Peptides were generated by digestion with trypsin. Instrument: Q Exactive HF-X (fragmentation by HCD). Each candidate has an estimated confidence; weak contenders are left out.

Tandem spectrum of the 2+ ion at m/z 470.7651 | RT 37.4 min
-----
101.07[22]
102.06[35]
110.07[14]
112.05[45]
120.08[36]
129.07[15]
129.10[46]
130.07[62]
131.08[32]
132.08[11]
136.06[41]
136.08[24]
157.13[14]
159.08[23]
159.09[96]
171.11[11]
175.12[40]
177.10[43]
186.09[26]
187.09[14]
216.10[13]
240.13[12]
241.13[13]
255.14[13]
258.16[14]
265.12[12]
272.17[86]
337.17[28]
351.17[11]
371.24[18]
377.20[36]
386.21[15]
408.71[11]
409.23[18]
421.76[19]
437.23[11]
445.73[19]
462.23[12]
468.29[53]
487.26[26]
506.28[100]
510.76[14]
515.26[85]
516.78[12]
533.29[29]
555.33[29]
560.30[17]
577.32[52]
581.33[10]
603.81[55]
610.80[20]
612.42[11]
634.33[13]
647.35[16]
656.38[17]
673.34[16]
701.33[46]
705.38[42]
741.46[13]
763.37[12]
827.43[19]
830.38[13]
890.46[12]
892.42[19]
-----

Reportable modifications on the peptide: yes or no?
No, none to report.

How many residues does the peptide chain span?
The peptide is 9 residues long.

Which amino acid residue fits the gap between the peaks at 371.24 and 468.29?
Subtraction gives 97.05, which matches the residue mass of proline (P) (97.05).

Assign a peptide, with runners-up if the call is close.
LGNTSPVPR
Match confidence: near certain, 99%

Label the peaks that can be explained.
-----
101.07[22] unassigned
102.06[35] unassigned
110.07[14] unassigned
112.05[45] unassigned
120.08[36] unassigned
129.07[15] unassigned
129.10[46] unassigned
130.07[62] unassigned
131.08[32] unassigned
132.08[11] unassigned
136.06[41] unassigned
136.08[24] unassigned
157.13[14] unassigned
159.08[23] unassigned
159.09[96] unassigned
171.11[11] b2+
175.12[40] y1+
177.10[43] unassigned
186.09[26] unassigned
187.09[14] unassigned
216.10[13] unassigned
240.13[12] unassigned
241.13[13] unassigned
255.14[13] y2-NH3+
258.16[14] unassigned
265.12[12] unassigned
272.17[86] y2+
337.17[28] unassigned
351.17[11] unassigned
371.24[18] y3+
377.20[36] y7-NH3++
386.21[15] unassigned
408.71[11] unassigned
409.23[18] unassigned
421.76[19] unassigned
437.23[11] unassigned
445.73[19] unassigned
462.23[12] unassigned
468.29[53] y4+
487.26[26] unassigned
506.28[100] unassigned
510.76[14] unassigned
515.26[85] unassigned
516.78[12] unassigned
533.29[29] unassigned
555.33[29] y5+
560.30[17] unassigned
577.32[52] unassigned
581.33[10] unassigned
603.81[55] unassigned
610.80[20] unassigned
612.42[11] unassigned
634.33[13] unassigned
647.35[16] unassigned
656.38[17] y6+
673.34[16] unassigned
701.33[46] unassigned
705.38[42] unassigned
741.46[13] unassigned
763.37[12] unassigned
827.43[19] y8+
830.38[13] unassigned
890.46[12] unassigned
892.42[19] unassigned
-----
Probably co-isolated: TRQEWESAGQQAPHPR (4+, m/z 470.23): b2+ 258.16, b3+ 386.21, y3+ 409.23, y4+ 506.28, b4+ 515.26, y5+ 577.32, y6+ 705.38, b6+ 830.38, y8+ 890.46